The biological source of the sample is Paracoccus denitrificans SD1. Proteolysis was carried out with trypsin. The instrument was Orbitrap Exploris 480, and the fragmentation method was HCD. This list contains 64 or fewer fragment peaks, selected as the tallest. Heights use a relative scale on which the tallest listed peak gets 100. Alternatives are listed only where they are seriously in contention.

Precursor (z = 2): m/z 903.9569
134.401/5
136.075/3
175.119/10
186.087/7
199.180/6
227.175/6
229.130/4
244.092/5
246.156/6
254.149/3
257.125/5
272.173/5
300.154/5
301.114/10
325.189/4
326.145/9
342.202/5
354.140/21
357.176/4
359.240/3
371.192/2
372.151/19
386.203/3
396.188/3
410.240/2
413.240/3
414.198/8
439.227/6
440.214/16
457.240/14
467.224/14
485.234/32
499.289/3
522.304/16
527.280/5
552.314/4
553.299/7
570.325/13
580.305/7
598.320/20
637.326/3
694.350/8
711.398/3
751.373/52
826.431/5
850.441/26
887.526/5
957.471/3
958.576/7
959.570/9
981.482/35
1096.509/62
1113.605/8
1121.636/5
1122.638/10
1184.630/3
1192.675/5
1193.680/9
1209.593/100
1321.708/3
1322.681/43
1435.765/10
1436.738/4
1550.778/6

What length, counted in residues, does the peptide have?
Length: 18 residues.

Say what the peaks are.
y1 +R at 175.119, y2 +A at 246.156, y3 +I at 359.240, y4 +Y at 522.304, y5 +D at 637.326, y6 +G at 694.350, y7 +G at 751.373, y8 +V at 850.441, y9 +M at 981.482, y10 +D at 1096.509, y11 +L at 1209.593, y12 +I at 1322.681, y13 +L at 1435.765, y14 +D at 1550.778, b3 +AGG at 186.087, b4 +A at 257.125, b5 +D at 372.151, b6 +L at 485.234, b7 +I at 598.320, b8 +L at 711.398, b9 +D at 826.431, b10 +M at 957.471, y2-NH3 at 229.130, b5-H2O at 354.140, b6-H2O at 467.224, b7-H2O at 580.305, a6 at 457.240, a7 at 570.325, internal-GAD at 244.092, internal-ADL at 300.154, internal-GGAD at 301.114, internal-DLI at 342.202, internal-GADL at 357.176, imm. Y at 136.075

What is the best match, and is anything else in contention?
AGGADLILDMVGGDYIAR (prob. 0.99)
Probably mixed in: LLADAEAYATAAIATAIR [z=2] - b2 at 227.175, b4 at 413.240, y9 at 887.526, y11 at 1121.636, y12 at 1192.675, y13 at 1321.708